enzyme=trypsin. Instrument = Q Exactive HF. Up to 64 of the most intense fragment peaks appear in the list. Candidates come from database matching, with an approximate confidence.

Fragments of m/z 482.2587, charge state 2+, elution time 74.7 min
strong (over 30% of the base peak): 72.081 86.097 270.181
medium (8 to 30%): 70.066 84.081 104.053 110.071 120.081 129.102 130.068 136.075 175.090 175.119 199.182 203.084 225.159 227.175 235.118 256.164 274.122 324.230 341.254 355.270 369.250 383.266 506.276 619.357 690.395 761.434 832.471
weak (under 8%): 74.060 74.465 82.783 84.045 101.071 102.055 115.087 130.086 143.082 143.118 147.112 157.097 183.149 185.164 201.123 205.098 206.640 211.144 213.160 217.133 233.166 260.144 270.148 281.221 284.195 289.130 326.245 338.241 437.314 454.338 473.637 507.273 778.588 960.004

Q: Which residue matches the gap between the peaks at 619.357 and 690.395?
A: The observed gap, 71.038, agrees with the residue mass of alanine (A), 71.037.

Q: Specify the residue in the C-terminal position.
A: R, that is, arginine.

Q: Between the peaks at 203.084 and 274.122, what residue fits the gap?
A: Subtraction gives 71.038, which matches the residue mass of alanine (A) (71.037).

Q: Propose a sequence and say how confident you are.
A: MAAAISLMR, 0.99

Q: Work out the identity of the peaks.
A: imm. L/I 86.097 | a2 175.090 | imm. M 104.053 | int AAI 256.164 | b2 203.084 | y7 761.434 | b3 274.122 | y5 619.357 | y4 506.276 | y1 175.119 | y6 690.395 | y8 832.471 | y2-NH3 289.130

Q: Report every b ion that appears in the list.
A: b2 and b3.

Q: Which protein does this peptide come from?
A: Sporulation killing factor biosynthesis and export (BATR1942_19585, A0ABM5M3Y6), residues 86 to 94.

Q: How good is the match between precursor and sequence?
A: That is an error of -1.3 ppm, since the calculated m/z is 482.2593.